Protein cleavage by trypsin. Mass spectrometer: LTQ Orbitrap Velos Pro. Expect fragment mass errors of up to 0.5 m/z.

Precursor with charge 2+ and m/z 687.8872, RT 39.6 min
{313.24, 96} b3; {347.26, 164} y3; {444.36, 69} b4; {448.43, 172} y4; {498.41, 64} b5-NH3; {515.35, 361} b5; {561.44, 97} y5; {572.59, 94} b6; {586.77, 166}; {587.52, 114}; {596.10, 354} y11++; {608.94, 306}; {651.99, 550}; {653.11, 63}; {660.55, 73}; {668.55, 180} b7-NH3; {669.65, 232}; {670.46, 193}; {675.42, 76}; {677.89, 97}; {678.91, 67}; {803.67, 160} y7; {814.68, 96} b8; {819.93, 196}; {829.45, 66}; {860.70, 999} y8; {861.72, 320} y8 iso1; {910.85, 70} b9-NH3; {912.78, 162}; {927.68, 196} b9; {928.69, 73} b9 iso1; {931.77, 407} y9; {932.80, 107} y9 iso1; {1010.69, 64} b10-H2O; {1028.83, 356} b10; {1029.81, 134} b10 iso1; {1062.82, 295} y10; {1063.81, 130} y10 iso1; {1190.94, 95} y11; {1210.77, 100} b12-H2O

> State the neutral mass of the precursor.
Multiplying (m/z − 1.00728) by 2 gives a neutral mass of 1373.760 Da.

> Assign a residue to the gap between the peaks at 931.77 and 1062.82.
The observed gap, 131.05, agrees with the residue mass of methionine (M), 131.04.

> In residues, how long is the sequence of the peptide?
Its length is 13 residues.

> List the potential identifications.
ALQMAGLEITSIK
How sure: firm

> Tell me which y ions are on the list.
y3, y4, y5, y7, y8, y9, y10 and y11.

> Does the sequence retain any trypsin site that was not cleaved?
Missed sites: 0.